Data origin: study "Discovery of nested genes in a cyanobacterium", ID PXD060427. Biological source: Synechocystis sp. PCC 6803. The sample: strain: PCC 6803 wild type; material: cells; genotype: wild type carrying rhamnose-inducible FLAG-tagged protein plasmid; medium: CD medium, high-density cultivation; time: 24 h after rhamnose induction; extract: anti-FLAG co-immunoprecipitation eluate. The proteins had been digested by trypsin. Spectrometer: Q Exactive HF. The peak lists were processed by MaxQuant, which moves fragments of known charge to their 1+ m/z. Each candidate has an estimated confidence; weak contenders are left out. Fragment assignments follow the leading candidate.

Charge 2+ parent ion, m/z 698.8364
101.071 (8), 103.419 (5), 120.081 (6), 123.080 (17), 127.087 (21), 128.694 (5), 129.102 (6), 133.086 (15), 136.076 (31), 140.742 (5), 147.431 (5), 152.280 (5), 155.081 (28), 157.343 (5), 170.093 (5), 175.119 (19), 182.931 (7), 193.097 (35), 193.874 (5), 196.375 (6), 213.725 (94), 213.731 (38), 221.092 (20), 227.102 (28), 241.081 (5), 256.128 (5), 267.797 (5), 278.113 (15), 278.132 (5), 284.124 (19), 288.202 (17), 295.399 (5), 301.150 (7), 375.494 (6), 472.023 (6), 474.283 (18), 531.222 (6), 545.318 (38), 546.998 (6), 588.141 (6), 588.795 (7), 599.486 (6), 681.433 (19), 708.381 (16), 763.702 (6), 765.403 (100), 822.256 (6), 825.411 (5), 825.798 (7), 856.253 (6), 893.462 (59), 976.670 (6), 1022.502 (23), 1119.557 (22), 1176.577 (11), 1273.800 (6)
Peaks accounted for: 765.403 (y6), 893.462 (y7), 545.318 (y4), 193.097 (a2), 136.076 (immonium Y), 227.102 (internal-PE), 155.081 (internal-GP), 1022.502 (y8), 1119.557 (y9), 127.087 (internal-GP-28), 221.092 (b2), 175.119 (y1), 284.124 (internal-GPE), 474.283 (y3), 288.202 (y2), 708.381 (y5), 278.113 (b3), 1176.577 (y10), 101.071 (immonium Q), 588.795 (y10^2)
ID: GYGPEQGYAWLR
Probability correct: 99%
Other possibilities: none close
Chemical formula: C65H89N17O18 | Monoisotopic mass: 1395.6571 Da | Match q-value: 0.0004 | Source protein: LL-diaminopimelate aminotransferase (dapL, Q55828) | Position in protein: 71-82 | Species: Synechocystis sp. | Precursor neutral mass: 1395.658 Da | Order not shown by the fragments: G1-Y2